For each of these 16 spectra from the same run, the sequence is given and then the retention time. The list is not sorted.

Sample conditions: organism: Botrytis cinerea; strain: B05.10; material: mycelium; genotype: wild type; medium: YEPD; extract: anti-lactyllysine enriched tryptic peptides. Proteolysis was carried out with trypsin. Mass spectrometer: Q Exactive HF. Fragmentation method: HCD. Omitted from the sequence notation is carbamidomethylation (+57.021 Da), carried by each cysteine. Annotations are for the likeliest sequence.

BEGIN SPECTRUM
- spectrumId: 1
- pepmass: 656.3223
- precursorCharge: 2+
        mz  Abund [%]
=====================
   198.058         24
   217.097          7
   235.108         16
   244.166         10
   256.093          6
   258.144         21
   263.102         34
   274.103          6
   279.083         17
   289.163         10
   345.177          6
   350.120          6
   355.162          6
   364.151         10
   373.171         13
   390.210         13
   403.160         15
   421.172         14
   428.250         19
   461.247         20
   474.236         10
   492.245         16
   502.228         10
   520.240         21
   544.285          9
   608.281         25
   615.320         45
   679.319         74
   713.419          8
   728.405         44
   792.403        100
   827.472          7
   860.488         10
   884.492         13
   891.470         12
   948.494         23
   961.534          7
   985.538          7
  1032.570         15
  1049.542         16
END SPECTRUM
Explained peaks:
y3	289.163
y4	390.210
y5	461.247
y6	608.281
y7	679.319
y8	792.403
y9	891.470
y10	948.494
y11	1049.542
b2	263.102
b3	364.151
b4	421.172
b5	520.240
y6-CH4SO	544.285
y8-CH4SO	728.405
y9-CH4SO	827.472
y10-CH4SO	884.492
y11-CH4SO	985.538
b4-H2O	403.160
b5-H2O	502.228
b6-H2O	615.320
a2	235.108
a5	492.245
internal-DTG-H2O	256.093
internal-TGV	258.144
internal-DTG	274.103
internal-DTGV	373.171
Putative peptide: FDTGVIAM[+15.9949]ATGGR (confident, 99%)
Elution time: 40.2 minutes

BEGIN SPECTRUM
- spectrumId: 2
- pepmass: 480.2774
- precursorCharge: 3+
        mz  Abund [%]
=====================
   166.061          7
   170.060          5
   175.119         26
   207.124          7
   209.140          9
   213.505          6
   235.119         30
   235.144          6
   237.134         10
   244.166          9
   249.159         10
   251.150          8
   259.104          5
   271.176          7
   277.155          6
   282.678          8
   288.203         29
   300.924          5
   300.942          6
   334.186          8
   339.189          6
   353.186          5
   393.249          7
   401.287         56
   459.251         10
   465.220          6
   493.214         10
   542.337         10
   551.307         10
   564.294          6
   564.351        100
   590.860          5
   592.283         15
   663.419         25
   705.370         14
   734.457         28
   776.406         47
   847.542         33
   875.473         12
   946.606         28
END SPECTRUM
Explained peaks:
y1	175.119
y2	288.203
y3	401.287
y4	564.351
y4^2	282.678
y5	663.419
y6	734.457
y7	847.542
y8	946.606
y9^2	542.337
y10^2	590.860
b3	259.104
b5	493.214
b6	592.283
b7	705.370
b7^2	353.186
b8	776.406
b9	875.473
y2-NH3	271.176
a5	465.220
internal-PH-CO	207.124
internal-HV-CO	209.140
internal-PH	235.119
internal-HV	237.134
internal-YL-CO	249.159
internal-YL	277.155
internal-PHV	334.186
Putative peptide: SGNPHVLAVYLIR (confident, 99%)
Elution time: 40.1 minutes

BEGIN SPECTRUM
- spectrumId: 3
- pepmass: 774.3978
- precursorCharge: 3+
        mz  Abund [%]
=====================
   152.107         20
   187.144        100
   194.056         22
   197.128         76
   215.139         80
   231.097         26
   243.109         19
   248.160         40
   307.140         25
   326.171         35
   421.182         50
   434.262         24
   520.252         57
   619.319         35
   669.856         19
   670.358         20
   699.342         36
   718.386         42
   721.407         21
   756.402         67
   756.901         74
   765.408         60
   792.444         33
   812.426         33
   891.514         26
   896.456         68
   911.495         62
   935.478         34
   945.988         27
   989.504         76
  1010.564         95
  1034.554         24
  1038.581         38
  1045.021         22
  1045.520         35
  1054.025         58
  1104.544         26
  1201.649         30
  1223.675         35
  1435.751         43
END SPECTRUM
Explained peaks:
y2	248.160
y4	434.262
y7	721.407
y8	792.444
y9	891.514
y10	1038.581
y11	1201.649
y12^2	669.856
y13	1435.751
y13^2	718.386
y16^2	896.456
y17^2	945.988
y18^2	989.504
y19^2	1054.025
y20^2	1104.544
b2	215.139
y19-H2O^2	1045.021
y19-NH3^2	1045.520
b2-H2O	197.128
b3-H2O	326.171
a2	187.144
internal-TE	231.097
internal-NQ	243.109
y12^2 13C	670.358
Putative peptide: LTESVNQNPHYFVASTVSVTK (confident, 99%)
Elution time: 37.4 minutes

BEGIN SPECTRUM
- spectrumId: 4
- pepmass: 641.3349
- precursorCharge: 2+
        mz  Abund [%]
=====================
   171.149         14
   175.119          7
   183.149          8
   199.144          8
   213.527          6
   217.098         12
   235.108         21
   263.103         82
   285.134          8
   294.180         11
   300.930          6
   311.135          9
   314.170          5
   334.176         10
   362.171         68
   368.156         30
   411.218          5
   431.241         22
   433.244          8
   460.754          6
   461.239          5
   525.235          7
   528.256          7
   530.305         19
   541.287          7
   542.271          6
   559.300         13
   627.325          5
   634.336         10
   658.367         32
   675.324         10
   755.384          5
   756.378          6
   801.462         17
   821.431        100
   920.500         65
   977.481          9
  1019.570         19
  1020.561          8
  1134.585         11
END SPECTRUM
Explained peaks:
y2	294.180
y3	431.241
y4	559.300
y5	658.367
y6	821.431
y6^2	411.218
y7	920.500
y7^2	460.754
y8	1019.570
y9	1134.585
b2	263.103
b3	362.171
b4	461.239
y4-H2O	541.287
y4-NH3	542.271
a2	235.108
a3	334.176
a4	433.244
internal-VV-CO	171.149
internal-VV	199.144
internal-HF	285.134
internal-DVV	314.170
internal-YVQH	528.256
Putative peptide: FDVVYVQHFK (confident, 99%)
Elution time: 37.0 minutes

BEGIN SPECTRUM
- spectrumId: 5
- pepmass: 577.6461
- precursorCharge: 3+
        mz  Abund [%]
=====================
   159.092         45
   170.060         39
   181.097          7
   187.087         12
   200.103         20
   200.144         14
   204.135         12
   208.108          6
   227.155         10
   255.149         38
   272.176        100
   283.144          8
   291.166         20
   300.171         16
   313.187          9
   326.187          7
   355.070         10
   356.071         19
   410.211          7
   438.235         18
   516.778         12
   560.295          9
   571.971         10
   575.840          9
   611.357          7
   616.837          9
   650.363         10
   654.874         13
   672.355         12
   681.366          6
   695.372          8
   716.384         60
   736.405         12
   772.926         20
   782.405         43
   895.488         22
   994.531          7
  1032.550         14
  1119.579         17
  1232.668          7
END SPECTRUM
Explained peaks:
y2	204.135
y3	291.166
y4	438.235
y7	695.372
y8	782.405
y9	895.488
y10	1032.550
y10^2	516.778
y11	1119.579
y11^2	560.295
y12	1232.668
y12^2	616.837
y14^2	716.384
y15^2	772.926
b2	300.171
y13-NH3^2	672.355
b6-H2O	681.366
b7-NH3^2	410.211
a2	272.176
prec-NH3^3	571.971
internal-AQ	200.103
internal-IAQ	313.187
Imm-W	159.092
Putative peptide: WIAQLSHISSAVFSGK (confident, 99%)
Elution time: 50.1 minutes

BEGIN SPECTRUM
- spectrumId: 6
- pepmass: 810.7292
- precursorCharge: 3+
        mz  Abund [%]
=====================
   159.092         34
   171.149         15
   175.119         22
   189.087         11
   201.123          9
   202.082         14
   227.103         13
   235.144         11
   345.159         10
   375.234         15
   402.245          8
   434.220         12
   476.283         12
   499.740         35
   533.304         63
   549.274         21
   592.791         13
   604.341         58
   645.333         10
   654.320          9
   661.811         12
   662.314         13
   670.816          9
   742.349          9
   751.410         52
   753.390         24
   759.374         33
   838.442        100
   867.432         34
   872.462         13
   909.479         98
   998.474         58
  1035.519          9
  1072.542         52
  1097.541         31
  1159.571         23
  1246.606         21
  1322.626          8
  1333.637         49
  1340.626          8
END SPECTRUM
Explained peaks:
y1	175.119
y3	375.234
y4	476.283
y5	533.304
y6	604.341
y7	751.410
y8	838.442
y9	909.479
y10	1072.542
y11	1159.571
y12	1246.606
y13	1333.637
b2	189.087
b6	654.320
b7	753.390
b8	867.432
b8^2	434.220
b9	998.474
b9^2	499.740
b10	1097.541
b10^2	549.274
b11^2	592.791
b13-H2O	1340.626
b13-H2O^2	670.816
internal-SI	201.123
internal-SN	202.082
internal-VNM	345.159
Putative peptide: TSNHTLVNMVSSSYASFAGTSIR (confident, 99%)
Elution time: 50.6 minutes

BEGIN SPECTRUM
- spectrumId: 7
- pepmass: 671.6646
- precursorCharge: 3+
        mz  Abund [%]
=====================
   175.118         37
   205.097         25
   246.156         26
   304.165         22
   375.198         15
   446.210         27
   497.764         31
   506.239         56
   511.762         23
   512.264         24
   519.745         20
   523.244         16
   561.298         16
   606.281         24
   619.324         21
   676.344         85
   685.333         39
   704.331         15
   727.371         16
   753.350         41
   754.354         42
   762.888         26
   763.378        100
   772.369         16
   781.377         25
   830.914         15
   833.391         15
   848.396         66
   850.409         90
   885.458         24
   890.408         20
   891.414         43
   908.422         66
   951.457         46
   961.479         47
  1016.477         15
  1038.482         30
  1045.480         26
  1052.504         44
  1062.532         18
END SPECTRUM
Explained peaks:
y1	175.118
y2	246.156
y3	375.198
y4	506.239
y5	619.324
y6	676.344
y7	763.378
y8	850.409
y9	951.457
y10	1052.504
b6	685.333
b7	848.396
b8	961.479
b9	1062.532
Putative peptide: KPGECIYITTSSGIMEAR (confident, 99%)
Probably mixed in: FDRPQQLHVGFQALHGFQESQGR [z=4] - y6 704.331, b6 772.369, b7 885.458, y8 908.422, y9 1045.480
Elution time: 37.7 minutes

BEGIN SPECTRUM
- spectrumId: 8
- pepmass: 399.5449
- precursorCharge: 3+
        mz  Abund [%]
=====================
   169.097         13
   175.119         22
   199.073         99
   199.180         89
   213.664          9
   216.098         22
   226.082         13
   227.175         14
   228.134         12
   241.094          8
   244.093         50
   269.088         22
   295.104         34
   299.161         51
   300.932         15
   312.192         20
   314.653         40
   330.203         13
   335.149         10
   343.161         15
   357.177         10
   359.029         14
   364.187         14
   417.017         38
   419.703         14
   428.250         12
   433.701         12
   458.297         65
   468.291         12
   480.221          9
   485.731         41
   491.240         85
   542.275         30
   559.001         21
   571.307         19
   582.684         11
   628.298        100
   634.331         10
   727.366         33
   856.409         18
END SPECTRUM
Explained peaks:
y1	175.119
y2	335.149
y4	491.240
y5	628.298
y5^2	314.653
y6	727.366
y6^2	364.187
y7	856.409
y8^2	485.731
y9^2	542.275
b2	227.175
y7-H2O^2	419.703
a2	199.180
internal-NE-CO	216.098
internal-NE-H2O	226.082
internal-IN	228.134
internal-NE	244.093
internal-NEV	343.161
internal-INE	357.177
internal-NEVH	480.221
Putative peptide: IINEVHGVCR (confident, 99%)
Elution time: 18.1 minutes

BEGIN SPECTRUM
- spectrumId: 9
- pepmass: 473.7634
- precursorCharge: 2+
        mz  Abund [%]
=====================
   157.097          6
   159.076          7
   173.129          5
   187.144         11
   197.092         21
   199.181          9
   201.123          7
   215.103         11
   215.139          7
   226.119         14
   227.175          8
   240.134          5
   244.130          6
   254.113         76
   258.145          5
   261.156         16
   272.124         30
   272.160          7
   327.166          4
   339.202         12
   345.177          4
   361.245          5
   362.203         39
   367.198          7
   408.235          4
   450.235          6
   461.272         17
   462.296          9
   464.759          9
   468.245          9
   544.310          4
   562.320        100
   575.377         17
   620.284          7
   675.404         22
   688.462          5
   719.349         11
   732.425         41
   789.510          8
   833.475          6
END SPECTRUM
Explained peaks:
y2	261.156
y3	362.203
y4	461.272
y5	562.320
y6	675.404
y7	732.425
y8	833.475
b2	215.103
b3	272.124
y3-NH3	345.177
y5-H2O	544.310
y8-H2O^2	408.235
b2-H2O	197.092
b3-H2O	254.113
b4-H2O	367.198
b5-H2O	468.245
a3	244.130
prec-H2O^2	464.759
internal-TG	159.076
internal-TV-CO	173.129
internal-IT-CO	187.144
internal-TV	201.123
internal-IT	215.139
internal-TGI	272.160
Putative peptide: [+42.0106]-ATGITVTNK (confident, 99%)
Elution time: 33.2 minutes

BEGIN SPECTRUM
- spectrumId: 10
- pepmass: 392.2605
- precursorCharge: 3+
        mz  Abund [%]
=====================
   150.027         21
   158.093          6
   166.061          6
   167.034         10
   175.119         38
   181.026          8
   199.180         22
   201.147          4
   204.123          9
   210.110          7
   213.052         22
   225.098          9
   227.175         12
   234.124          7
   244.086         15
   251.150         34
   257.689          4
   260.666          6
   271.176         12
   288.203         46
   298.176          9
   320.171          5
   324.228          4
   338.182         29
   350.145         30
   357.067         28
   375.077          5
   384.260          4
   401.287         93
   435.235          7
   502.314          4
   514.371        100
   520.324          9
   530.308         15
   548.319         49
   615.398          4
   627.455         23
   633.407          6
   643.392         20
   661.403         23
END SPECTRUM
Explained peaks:
y1	175.119
y2	288.203
y3	401.287
y3^2	201.147
y4	514.371
y4^2	257.689
y5	627.455
b2	251.150
b3	338.182
b4	435.235
b5	548.319
b6	661.403
y1-NH3	158.093
y2-NH3	271.176
y3-NH3	384.260
b3-H2O	320.171
b5-H2O	530.308
b6-H2O	643.392
a5	520.324
a6	633.407
internal-LL-CO	199.180
internal-HS	225.098
internal-LL	227.175
internal-SPL	298.176
internal-PLL	324.228
Putative peptide: IHSPLLLILR (confident, 99%)
Elution time: 49.0 minutes

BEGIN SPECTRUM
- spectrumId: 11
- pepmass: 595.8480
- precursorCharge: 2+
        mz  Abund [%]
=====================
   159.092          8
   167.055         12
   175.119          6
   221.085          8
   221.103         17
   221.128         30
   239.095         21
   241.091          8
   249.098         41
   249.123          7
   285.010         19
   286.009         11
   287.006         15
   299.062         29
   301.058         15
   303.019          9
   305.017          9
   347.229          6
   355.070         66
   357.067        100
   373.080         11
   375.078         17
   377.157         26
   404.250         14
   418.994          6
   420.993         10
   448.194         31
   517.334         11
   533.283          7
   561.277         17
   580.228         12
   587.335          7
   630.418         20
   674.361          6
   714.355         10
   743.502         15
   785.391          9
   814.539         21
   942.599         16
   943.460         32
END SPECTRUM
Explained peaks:
y3	347.229
y4	404.250
y5	517.334
y6	630.418
y7	743.502
y8	814.539
y9	942.599
b2	249.098
b3	377.157
b4	448.194
b5	561.277
b6	674.361
a2	221.103
a5	533.283
prec-NH3^2	587.335
Putative peptide: [-17.0265]-QHQAIIIGSLK (confident, 99%)
Elution time: 39.8 minutes

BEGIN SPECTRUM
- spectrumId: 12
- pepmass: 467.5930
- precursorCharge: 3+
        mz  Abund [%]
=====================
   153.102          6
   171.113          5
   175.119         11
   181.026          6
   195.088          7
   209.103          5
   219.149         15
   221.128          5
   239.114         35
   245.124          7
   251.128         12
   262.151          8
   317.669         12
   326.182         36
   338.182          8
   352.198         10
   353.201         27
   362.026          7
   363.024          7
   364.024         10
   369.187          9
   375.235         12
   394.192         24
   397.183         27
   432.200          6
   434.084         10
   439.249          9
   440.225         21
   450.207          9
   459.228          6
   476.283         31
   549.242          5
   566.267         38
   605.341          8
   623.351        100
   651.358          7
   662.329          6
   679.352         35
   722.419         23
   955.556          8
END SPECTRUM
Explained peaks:
y1	175.119
y2	262.151
y3	375.235
y4	476.283
y5	623.351
y6	722.419
b3	338.182
b5	566.267
b6	679.352
y2-NH3	245.124
y5-H2O	605.341
y6-NH3^2	353.201
b5-NH3	549.242
b6-NH3	662.329
a6	651.358
Putative peptide: TVHNNIVFTLSR (confident, 98%)
Elution time: 33.3 minutes

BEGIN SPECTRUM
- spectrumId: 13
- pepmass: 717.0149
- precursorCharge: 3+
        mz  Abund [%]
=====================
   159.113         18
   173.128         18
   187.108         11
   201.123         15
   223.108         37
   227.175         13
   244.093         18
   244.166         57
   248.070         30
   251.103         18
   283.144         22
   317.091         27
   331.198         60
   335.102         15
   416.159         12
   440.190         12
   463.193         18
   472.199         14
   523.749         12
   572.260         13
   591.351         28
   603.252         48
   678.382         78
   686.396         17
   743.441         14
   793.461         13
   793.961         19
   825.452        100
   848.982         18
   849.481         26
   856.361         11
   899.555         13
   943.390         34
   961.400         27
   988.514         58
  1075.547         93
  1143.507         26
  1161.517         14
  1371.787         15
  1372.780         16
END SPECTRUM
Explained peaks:
y2	244.166
y3	331.198
y5	591.351
y6	678.382
y7	825.452
y8	988.514
y9	1075.547
b2	251.103
b5	603.252
b9	961.400
b11	1161.517
b8-H2O	856.361
b9-H2O	943.390
b9-H2O^2	472.199
b11-H2O	1143.507
b11-H2O^2	572.260
a2	223.108
internal-SL-CO	173.128
internal-SL	201.123
internal-SSHQ	440.190
Putative peptide: YSSHQPSSSLSYFSFLSPK (confident, 99%)
Elution time: 50.2 minutes

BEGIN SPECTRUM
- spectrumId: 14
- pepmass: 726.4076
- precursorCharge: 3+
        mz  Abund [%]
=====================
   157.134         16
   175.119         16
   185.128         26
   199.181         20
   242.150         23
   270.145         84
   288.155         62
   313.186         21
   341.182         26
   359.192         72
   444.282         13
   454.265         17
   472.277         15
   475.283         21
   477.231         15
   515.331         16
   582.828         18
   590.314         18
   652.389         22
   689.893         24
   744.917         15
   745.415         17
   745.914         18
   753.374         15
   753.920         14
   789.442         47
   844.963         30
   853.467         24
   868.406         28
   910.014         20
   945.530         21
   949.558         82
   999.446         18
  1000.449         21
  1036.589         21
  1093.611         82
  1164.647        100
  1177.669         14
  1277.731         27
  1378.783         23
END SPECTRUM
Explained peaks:
y1	175.119
y4	515.331
y5	652.389
y8	949.558
y8^2	475.283
y9	1036.589
y10	1093.611
y11	1164.647
y11^2	582.828
y12	1277.731
y13	1378.783
y13^2	689.893
y14^2	753.920
y15^2	789.442
y16^2	853.467
y17^2	910.014
y18^2	945.530
b3	288.155
b4	359.192
b5	472.277
y14-H2O^2	744.917
y14-NH3^2	745.415
y16-NH3^2	844.963
b3-H2O	270.145
b4-H2O	341.182
b5-H2O	454.265
a5	444.282
internal-IA-CO	157.134
internal-IA	185.128
internal-LQ	242.150
internal-ALQ	313.186
y14-NH3^2 13C	745.914
Putative peptide: SSIALQAQTIAGSPSLHNLLR (confident, 99%)
Elution time: 49.1 minutes

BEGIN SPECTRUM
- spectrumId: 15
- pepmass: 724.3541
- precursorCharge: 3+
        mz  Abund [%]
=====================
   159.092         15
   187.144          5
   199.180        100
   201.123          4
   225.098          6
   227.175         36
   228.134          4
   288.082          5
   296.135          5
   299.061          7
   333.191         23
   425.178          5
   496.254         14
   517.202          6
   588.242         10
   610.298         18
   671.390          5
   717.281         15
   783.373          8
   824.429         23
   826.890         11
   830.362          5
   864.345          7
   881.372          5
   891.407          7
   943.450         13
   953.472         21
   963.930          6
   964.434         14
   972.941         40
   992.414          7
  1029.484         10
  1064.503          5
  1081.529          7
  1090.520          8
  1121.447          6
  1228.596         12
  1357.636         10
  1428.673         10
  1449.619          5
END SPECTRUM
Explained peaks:
y2	333.191
y3	496.254
y4	610.298
y6	824.429
y7	953.472
y8	1081.529
y9	1228.596
y10	1357.636
y11	1428.673
y12^2	783.373
y13^2	826.890
y14^2	891.407
y15^2	972.941
y16^2	1029.484
b2	227.175
b8	943.450
b9	1090.520
y8-NH3	1064.503
y15-H2O^2	963.930
y15-NH3^2	964.434
a2	199.180
internal-SH	225.098
internal-LN	228.134
internal-SHA	296.135
internal-ESHA	425.178
internal-YESH	517.202
Imm-W	159.092
Putative peptide: LLYESHAEFQETLNYWK (confident, 99%)
Elution time: 50.0 minutes

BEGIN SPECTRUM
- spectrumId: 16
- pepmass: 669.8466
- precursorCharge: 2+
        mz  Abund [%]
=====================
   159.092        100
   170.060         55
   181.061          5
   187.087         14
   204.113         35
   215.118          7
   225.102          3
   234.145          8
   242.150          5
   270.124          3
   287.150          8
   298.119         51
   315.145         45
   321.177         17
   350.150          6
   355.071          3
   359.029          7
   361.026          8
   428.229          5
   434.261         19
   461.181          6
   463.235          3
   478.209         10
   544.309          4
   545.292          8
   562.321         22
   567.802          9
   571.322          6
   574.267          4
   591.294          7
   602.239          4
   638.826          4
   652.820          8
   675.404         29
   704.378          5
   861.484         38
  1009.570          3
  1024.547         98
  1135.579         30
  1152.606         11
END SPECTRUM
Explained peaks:
y2	234.145
y3	321.177
y4	434.261
y5	562.321
y6	675.404
y7	861.484
y8	1024.547
y9	1152.606
b2	315.145
b3	478.209
y5-H2O	544.309
y5-NH3	545.292
y9-NH3	1135.579
y9-H2O^2	567.802
b2-NH3	298.119
b3-NH3	461.181
a2	287.150
internal-LQ	242.150
internal-YW	350.150
internal-WLQ	428.229
internal-YWL	463.235
internal-QYWL	591.294
Imm-W	159.092
Putative peptide: WQYWLQLSSK (confident, 99%)
Elution time: 53.8 minutes